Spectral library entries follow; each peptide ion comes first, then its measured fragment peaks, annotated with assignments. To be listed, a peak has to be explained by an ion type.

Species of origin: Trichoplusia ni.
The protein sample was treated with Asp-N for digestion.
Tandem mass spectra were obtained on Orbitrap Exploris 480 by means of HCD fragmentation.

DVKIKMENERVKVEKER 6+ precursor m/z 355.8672
175.119 52 y1
187.108 100 a2
272.149 37 y4-H2O(2+)
304.161 60 y2
330.690 15 y5(2+)
352.866 17 p-H2O(6+)
391.564 28 y9(3+)
415.225 24 b10(3+)
429.580 13 y10(3+)
429.911 16 y10(3+) iso1
430.246 17 y10(3+) iso2
432.257 46 y3
472.592 29 y11(3+)
472.926 34 y11(3+) iso1
516.272 48 y12(3+)
558.970 45 y13(3+)
561.297 53 y4
596.666 14 y14(3+)
643.862 23 y10(2+)
660.371 28 y5
708.387 41 y11(2+)
708.888 44 y11(2+) iso1
773.910 25 y12(2+)
P(correct): 99%

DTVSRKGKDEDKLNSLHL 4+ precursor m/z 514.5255
189.087 100 a2
217.082 53 b2
269.162 71 y2
298.141 17 b3-H2O
485.770 24 y17(4+)
486.019 21 y17(4+) iso1
486.268 27 y17(4+) iso2
494.267 14 b9(2+)
510.274 26 p-NH3(4+)
510.524 17 p-NH3(4+) iso1
559.289 23 b5
580.652 42 y15(3+)
583.320 49 y5
613.674 88 y16(3+)
616.302 28 b11(2+)
680.351 28 b12(2+)
687.376 18 b6
696.409 26 y6
727.885 20 b13-H2O(2+)
736.898 21 b13(2+)
893.980 18 b16(2+)
P(correct): 99%

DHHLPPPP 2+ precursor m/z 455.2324
195.113 7 y2-H2O
213.123 100 y2
251.151 5 internal-HL
252.122 9 b4(2+)
253.093 12 b2
300.648 78 b5(2+)
310.176 23 y3
349.174 45 b6(2+)
372.142 19 b3-H2O
388.211 4 internal-HHL
390.152 30 b3
407.229 15 y4
475.244 5 a4
485.225 11 b4-H2O
503.236 71 b4
600.290 44 b5
669.349 5 a6
697.341 7 b6
P(correct): 99%